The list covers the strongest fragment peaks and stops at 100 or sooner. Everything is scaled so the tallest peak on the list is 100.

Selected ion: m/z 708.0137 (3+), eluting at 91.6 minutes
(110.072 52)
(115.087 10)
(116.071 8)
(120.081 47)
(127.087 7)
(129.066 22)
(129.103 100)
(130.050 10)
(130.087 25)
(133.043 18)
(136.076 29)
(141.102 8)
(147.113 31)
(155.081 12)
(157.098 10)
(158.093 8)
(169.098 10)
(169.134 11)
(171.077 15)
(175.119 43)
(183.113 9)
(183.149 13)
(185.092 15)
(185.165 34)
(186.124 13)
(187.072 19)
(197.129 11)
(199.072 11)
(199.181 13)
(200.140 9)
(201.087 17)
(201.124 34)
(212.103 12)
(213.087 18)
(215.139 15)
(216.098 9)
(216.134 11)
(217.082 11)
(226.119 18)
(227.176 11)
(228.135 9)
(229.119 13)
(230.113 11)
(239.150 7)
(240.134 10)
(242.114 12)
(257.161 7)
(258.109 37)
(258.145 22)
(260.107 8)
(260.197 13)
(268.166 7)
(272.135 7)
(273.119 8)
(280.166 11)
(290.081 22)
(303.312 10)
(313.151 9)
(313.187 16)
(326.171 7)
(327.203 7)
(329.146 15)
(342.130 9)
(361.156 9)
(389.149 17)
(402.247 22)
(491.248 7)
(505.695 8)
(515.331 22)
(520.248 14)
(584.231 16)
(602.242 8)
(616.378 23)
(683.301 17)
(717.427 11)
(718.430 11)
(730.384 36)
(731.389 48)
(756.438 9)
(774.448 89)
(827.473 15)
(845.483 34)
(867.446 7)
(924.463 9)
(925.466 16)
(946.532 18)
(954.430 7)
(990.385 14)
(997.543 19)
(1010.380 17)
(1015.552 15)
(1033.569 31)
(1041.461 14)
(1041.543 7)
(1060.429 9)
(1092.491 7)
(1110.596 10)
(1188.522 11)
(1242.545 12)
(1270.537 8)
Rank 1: AGEADGTVC[Carbamidomethyl]EVSTAGTTLLNR 90%
Formula: C85H144N26O35S; Bond coverage: 14 of 20; Protein match: Golgb1 protein (Golgb1, B2RWW2); Position in protein: 525-545; Measured neutral mass: 2121.019 Da; Stretches of unproven order: A1-G2, D5-T7, V8-E10, L19-N20
Interpreted peaks:
m/z 774.448: y7
m/z 175.119: y1
m/z 258.109: b3
m/z 845.483: y8
m/z 1033.569: y10
m/z 616.378: y5
m/z 129.066: b2
m/z 515.331: y4
m/z 258.145: int(GTV)
m/z 402.247: y3
m/z 133.043: immonium C(cam)
m/z 946.532: y9
m/z 389.149: int(VC[Carbamidomethyl]E)
m/z 683.301: b8-H2O
m/z 584.231: b7-H2O
m/z 1015.552: y10-H2O
m/z 329.146: b4
m/z 827.473: y8-H2O
m/z 990.385: b10
m/z 230.113: a3
m/z 717.427: y6
m/z 240.134: int(GTV-H2O)
m/z 756.438: y7-H2O
m/z 361.156: int(TVC[Carbamidomethyl])
m/z 602.242: b7
m/z 158.093: y1-NH3
m/z 272.135: y2-NH3

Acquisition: The sample was obtained from Mus musculus. AT2 cells isolated, proteins extracted by MPLEx, reduced, alkylated, trypsin digested, C18 desalted; nanoLC (70 cm C18) on Q Exactive HF-X, data-dependent HCD, label-free. Recorded for this sample: strain: C57BL/6J; material: isolated lung alveolar type 2 cells; genotype: wild type (WT/CreERT). The peptides come from proteins digested with trypsin. Method used for fragmentation: HCD.